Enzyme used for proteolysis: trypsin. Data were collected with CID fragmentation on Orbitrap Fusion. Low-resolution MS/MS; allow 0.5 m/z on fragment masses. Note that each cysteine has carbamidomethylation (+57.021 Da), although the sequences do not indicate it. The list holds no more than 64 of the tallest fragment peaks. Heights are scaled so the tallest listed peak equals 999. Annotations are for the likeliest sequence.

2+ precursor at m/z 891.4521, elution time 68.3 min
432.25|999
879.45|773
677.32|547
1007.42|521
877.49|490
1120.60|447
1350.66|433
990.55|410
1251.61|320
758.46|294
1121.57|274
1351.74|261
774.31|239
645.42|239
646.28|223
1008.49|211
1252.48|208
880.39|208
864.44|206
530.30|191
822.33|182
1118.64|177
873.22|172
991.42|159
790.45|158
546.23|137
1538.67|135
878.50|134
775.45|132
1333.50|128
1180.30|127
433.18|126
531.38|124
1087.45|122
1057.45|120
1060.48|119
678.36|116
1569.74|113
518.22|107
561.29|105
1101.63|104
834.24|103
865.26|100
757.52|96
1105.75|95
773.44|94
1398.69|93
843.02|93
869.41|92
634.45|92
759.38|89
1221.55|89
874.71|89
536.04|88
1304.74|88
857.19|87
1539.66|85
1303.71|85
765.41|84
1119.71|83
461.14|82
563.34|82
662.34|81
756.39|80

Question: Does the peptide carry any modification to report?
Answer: No, there is none to report.

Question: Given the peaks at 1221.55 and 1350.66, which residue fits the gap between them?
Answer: A gap of 129.11 fits glutamate (E), residue mass 129.04.

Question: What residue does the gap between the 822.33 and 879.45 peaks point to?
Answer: The gap is 57.12, which matches glycine (G), residue mass 57.02.

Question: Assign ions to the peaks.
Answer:
432.25 y4
561.29 y5 +E
765.41 y7 +GF
822.33 y8 +G
879.45 y9 +G
1007.42 y10 +Q
1120.60 y11 +I
1251.61 y12 +M
1398.69 y13 +F
1569.74 y15 +GN
662.34 b6
775.45 b7 +I
1221.55 b12
1350.66 b13 +E
645.42 b6-NH3
757.52 b7-H2O
758.46 b7-NH3
1057.45 b11-NH3
634.45 a6
433.18 y4 13C
759.38 b7-NH3 13C
880.39 y9 13C
1008.49 y10 13C
1121.57 y11 13C
1252.48 y12 13C
1351.74 b13 13C

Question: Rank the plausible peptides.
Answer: VIGNFMIQGGGFEPGMK (confidence 0.99)